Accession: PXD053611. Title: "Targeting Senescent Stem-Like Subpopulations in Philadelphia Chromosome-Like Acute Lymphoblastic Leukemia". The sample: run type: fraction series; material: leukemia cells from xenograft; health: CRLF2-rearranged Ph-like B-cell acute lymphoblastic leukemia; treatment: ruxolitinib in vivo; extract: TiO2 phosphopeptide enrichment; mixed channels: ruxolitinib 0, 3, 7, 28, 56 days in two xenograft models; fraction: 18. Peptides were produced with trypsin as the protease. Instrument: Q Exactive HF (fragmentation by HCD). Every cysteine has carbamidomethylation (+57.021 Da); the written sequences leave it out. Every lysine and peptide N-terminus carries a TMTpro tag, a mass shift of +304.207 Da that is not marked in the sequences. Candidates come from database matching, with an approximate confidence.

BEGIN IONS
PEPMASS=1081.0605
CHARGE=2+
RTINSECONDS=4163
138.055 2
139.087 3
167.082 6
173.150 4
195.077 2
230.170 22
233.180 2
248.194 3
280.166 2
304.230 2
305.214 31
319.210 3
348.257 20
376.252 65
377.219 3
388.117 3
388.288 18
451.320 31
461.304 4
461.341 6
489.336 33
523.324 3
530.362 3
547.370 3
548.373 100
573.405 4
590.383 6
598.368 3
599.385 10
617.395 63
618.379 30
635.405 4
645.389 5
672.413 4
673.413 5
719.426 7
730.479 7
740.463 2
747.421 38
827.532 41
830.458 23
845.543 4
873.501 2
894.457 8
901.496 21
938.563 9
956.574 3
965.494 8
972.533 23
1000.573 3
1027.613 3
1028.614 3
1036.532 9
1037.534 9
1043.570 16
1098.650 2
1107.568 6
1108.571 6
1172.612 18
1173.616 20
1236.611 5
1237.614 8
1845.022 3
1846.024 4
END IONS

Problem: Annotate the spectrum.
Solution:
451.32 y1
548.37 y2
376.25 b1
489.34 b2
618.38 b3
747.42 b4
894.46 b5
965.49 b6
1036.53 b7
1107.57 b8
1236.61 b9
530.36 y2-H2O
617.40 y3-H3PO4
730.48 y4-H3PO4
827.53 y5-H3PO4
956.57 y6-H3PO4
1027.61 y7-H3PO4
1108.57 y7-NH3
1098.65 y8-H3PO4
830.46 b5-CH4SO
901.50 b6-CH4SO
972.53 b7-CH4SO
1043.57 b8-CH4SO
1172.61 b9-CH4SO
348.26 a1
461.34 a2
590.38 a3
719.43 a4
305.21 whole tag
1028.61 y7-H3PO4 isotope
1037.53 b7 isotope
1173.62 b9-CH4SO isotope
1237.61 b9 isotope

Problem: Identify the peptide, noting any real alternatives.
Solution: ALEEM(ox)AAAEPLS(ph)PK
Chance of being right: 0.99

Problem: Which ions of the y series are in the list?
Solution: y1 and y2.